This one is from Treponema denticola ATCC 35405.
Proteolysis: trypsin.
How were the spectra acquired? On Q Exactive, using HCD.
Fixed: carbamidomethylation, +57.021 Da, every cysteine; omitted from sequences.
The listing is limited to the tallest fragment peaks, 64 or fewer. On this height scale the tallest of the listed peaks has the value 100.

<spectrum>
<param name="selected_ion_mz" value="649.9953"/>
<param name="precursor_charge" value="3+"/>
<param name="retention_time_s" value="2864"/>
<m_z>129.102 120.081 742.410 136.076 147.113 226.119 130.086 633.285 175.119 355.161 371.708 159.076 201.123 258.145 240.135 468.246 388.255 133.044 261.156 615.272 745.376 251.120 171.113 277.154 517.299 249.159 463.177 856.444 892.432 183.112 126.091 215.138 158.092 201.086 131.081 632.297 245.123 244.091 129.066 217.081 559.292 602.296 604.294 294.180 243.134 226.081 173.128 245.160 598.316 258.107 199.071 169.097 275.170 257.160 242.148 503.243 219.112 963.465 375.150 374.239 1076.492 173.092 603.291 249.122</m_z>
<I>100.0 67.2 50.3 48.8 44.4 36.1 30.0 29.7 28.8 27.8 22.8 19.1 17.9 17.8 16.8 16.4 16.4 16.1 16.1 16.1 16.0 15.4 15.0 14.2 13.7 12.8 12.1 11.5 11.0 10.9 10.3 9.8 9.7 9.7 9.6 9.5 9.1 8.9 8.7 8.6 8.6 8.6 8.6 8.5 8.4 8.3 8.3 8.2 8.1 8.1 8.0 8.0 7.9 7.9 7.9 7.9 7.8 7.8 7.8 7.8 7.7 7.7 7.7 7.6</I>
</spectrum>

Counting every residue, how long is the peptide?
The peptide is 17 residues long.

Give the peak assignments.
147.11: y1 +K
275.17: y2 +Q
388.26: y3 +L
517.30: y4 +E
742.41: y6 +PQ
371.71: y6++
856.44: y7 +N
602.30: y10++ +FAE
159.08: b2 +TG
375.15: b4 +SE
503.24: b5 +K
745.38: b7 +IE
892.43: b8 +F
963.47: b9 +A
129.10: y1-H2O
130.09: y1-NH3
257.16: y2-H2O
258.15: y2-NH3
598.32: b6-H2O
131.08: a2
355.16: PQE internal
468.25: PQEL internal
120.08: immonium F

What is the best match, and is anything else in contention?
TGSEKIEFAENPQELQK (secure, 99%)

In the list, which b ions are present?
b2, b4, b5, b7, b8 and b9.

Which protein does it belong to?
Tetratricopeptide repeat protein (TDE_1245, Q73NB0), residues 45 to 61.

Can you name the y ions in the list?
y1, y2, y3, y4, y6, y7 and y10.

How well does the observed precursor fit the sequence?
That is an error of +2.8 ppm, since the calculated m/z is 649.9935.